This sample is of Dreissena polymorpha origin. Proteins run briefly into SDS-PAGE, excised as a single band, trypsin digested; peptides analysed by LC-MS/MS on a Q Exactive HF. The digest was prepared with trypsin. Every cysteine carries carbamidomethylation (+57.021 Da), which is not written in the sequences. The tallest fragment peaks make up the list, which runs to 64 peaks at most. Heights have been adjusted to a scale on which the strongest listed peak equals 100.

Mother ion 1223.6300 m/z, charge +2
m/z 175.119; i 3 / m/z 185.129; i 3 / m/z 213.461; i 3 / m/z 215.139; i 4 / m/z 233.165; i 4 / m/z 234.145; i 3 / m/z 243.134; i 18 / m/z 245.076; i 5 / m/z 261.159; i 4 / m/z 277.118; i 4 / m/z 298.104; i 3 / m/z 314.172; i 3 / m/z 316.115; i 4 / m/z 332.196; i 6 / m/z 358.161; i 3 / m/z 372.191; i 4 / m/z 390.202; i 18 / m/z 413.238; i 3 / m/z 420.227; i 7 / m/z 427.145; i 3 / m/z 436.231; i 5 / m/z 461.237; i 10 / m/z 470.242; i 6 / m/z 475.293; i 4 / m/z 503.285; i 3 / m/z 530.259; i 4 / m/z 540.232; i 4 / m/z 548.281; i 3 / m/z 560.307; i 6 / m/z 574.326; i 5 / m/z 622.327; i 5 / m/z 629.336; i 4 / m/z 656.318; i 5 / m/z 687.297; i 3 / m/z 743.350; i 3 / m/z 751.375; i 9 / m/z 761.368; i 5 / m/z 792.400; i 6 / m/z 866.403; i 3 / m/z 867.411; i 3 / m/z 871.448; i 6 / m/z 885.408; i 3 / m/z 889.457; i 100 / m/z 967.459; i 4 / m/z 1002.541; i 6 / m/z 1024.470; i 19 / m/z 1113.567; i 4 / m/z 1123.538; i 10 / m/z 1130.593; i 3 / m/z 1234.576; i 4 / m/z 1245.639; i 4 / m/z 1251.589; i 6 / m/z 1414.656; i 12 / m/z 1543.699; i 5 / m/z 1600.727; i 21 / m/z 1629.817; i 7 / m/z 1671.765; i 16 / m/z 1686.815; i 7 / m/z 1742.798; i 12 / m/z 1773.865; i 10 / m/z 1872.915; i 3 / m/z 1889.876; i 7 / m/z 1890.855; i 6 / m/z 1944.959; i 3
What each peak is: y2 = 234.145; y3 = 420.227; y4 = 548.281; y6 = 792.400; y7 = 889.457; y8 = 1002.541; y9 = 1130.593; y10 = 1245.639; y13 = 1629.817; y14 = 1686.815; y15 = 1773.865; y16 = 1872.915; b2 = 243.134; b3 = 390.202; b4 = 503.285; b5 = 574.326; y7-H2O = 871.448; y9-NH3 = 1113.567; y11-NH3 = 1414.656; b3-H2O = 372.191; a2 = 215.139; a4 = 475.293; internal-IA = 185.129; internal-FI-CO = 233.165; internal-FI = 261.159; internal-EF = 277.118; internal-FIA = 332.196; internal-EFIA = 461.237; internal-PPFQ = 470.242; internal-PPFQW = 656.318; internal-PPFQWS = 743.350
Proposed peptides:
1. LEFIAVSGPTWDQLPPFQWSK (almost certain)
Chemical formula: C118H168N26O31; Theoretical neutral mass: 2445.2369 Da; Share of listed intensity explained: 59%; Bond coverage: 15 of 20; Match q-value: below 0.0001; Protein's organism: Dreissena polymorpha; Observed mass: 2445.245 Da
Probable co-eluting peptide: EADELFAAGEYQVGTDESVFNR/2 at m/z 1224.06, with y1 = 175.119; b3 = 316.115; y3 = 436.231; y5 = 622.327; y6 = 751.375; y7 = 866.403; y9 = 1024.470; y10 = 1123.538; y11 = 1251.589; y13 = 1543.699; y14 = 1600.727; y15 = 1671.765; y16 = 1742.798; y17 = 1889.876